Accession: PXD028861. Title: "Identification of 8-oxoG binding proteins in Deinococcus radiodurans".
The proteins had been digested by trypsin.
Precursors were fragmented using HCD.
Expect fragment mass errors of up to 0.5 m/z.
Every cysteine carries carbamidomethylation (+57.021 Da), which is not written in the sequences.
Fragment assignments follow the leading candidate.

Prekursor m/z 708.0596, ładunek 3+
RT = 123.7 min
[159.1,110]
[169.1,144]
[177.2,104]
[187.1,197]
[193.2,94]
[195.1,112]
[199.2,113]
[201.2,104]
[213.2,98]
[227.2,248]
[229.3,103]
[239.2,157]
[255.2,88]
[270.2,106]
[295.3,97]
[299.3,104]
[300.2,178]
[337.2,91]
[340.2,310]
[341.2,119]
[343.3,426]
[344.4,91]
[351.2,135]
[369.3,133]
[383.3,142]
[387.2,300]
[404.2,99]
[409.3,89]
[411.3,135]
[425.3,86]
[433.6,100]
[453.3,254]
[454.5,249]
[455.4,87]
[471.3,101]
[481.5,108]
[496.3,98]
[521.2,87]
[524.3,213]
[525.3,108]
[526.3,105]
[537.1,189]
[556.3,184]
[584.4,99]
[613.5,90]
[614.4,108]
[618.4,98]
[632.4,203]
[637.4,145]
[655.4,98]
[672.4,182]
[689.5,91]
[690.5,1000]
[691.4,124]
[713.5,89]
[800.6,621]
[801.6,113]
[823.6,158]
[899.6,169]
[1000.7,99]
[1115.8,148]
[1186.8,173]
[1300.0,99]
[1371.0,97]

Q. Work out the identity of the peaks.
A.
y7	800.6
y3	343.3
y4-H2O	453.3
b2	187.1
b3	300.2
y11	1186.8
y8	899.6
b8	823.6
y10	1115.8
b2-H2O	169.1
y7 13C	801.6
y2-NH3	229.3
y4	471.3
y12	1300.0
y9	1000.7
y5	584.4
y13	1371.0
y6	713.5

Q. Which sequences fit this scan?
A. DAIPELIALADTVSEIQPVK [very strong, 99%]